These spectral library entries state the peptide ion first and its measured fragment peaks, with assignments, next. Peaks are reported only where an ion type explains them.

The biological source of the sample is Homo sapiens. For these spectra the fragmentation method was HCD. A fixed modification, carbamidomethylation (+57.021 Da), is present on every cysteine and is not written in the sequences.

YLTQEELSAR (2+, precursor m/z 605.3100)
  (136.076,57) Y immonium
  (175.119,10) y1
  (212.104,14) int. TQ-H2O
  (230.115,14) int. TQ
  (246.157,12) y2
  (249.161,100) a2
  (277.156,53) b2
  (333.189,16) y3
  (378.208,11) b3
  (704.366,64) y6
  (933.476,81) y8
Reliability: 0.99

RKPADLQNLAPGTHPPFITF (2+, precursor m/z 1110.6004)
  (245.128,2) int. PF
  (268.176,1) b2-NH3
  (285.202,3) b2
  (342.182,7) int. PPF
  (358.211,2) int. PFI
  (455.265,10) int. PPFI
  (556.313,4) int. PPFIT
  (568.321,28) b5
  (624.341,4) y5
  (721.392,100) y6
  (750.406,4) b14(2+)
  (798.935,3) b15(2+)
  (858.448,3) y7
  (920.994,10) b17(2+)
  (977.538,19) b18(2+)
  (1008.590,2) a9
  (1019.056,7) b19-H2O(2+)
  (1019.554,10) b9-NH3
  (1028.063,2) b19(2+)
  (1036.585,5) b9
  (1101.599,6) p-H2O(2+)
  (1102.092,14) p-NH3(2+)
  (1107.629,22) b10
  (1113.575,16) y10
  (1184.614,3) y11
  (1344.735,3) b13-H2O
  (1362.750,4) b13
  (1471.815,9) a14
  (1481.802,2) b14-H2O
  (1482.782,4) b14-NH3
  (1499.807,60) b14
  (1652.875,9) y15
Reliability: 0.99

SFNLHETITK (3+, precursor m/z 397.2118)
  (110.072,24) H immonium
  (120.081,79) F immonium
  (129.102,28) y1-H2O
  (130.086,20) y1-NH3
  (147.113,21) y1
  (200.139,22) int. NL-CO
  (207.113,100) a2
  (215.139,4) int. TI
  (217.097,4) b2-H2O
  (228.134,3) int. NL
  (230.150,7) y2-H2O
  (234.124,3) int. FN-CO
  (235.107,6) b2
  (248.160,17) y2
  (251.150,4) int. LH
  (262.119,8) int. FN
  (267.109,9) int. HE
  (364.701,30) y6(2+)
  (368.156,4) int. HET
  (421.243,9) y7(2+)
  (462.293,8) y4
  (469.752,6) y8-NH3(2+)
  (478.265,12) y8(2+)
  (481.240,6) int. LHET
  (551.797,5) y9(2+)
  (573.326,4) y5-H2O
  (591.335,12) y5
  (728.394,20) y6
Reliability: 0.99

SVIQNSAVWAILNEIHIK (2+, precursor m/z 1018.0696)
  (147.112,6) y1
  (159.113,9) a2
  (187.108,24) b2
  (242.150,30) int. IQ
  (243.109,9) int. QN
  (251.150,9) int. IH
  (300.191,14) b3
  (356.194,8) int. IQN
  (397.255,40) y3
  (428.251,6) b4
  (510.342,22) y4
  (629.328,13) b6
  (683.339,8) b7-NH3
  (753.424,11) y6
  (799.427,8) b8
  (859.971,8) y15-NH3(2+)
  (866.510,30) y7
  (979.601,49) y8
  (1050.625,54) y9
  (1236.713,100) y10
  (1335.776,43) y11
  (1406.813,13) y12
  (1493.837,27) y13
  (1607.883,31) y14
Reliability: 0.99

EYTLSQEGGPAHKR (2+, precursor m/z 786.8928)
  (110.072,6) H immonium
  (175.119,30) y1
  (265.117,21) a2
  (275.104,4) b2-H2O
  (293.112,17) b2
  (303.213,38) y2
  (376.150,31) b3-H2O
  (394.162,26) b3
  (440.270,5) y3
  (489.233,8) b4-H2O
  (533.774,14) y10(2+)
  (576.269,5) b5-H2O
  (590.315,24) y11(2+)
  (608.362,13) y5
  (640.841,29) y12(2+)
  (722.405,51) y7
  (777.886,45) p-H2O(2+)
  (778.372,100) p-NH3(2+)
  (851.450,36) y8
  (979.505,23) y9
  (1066.538,65) y10
  (1179.619,17) y11
Reliability: 0.99

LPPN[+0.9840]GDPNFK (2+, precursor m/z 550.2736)
  (84.081,10) K-NH3 immonium
  (86.097,42) L/I immonium
  (120.081,29) F immonium
  (129.102,20) y1-H2O
  (130.087,8) y1-NH3
  (147.113,15) y1
  (183.149,83) a2
  (211.144,42) b2
  (212.102,7) int. PN
  (213.087,6) int. PN[+0.9840]
  (294.181,10) y2
  (310.138,13) int. PPN[+0.9840]
  (359.170,6) int. PNF
  (385.134,18) int. PN[+0.9840]GD
  (445.206,41) y8(2+)
  (482.188,34) int. PPN[+0.9840]GD
  (488.250,6) y4-NH3
  (493.732,97) y9(2+)
  (505.276,83) y4
  (596.229,4) int. PN[+0.9840]GDPN
  (677.325,20) y6
  (792.351,18) y7
  (871.396,8) y8-H2O
  (872.383,5) y8-NH3
  (889.404,100) y8
Reliability: 0.99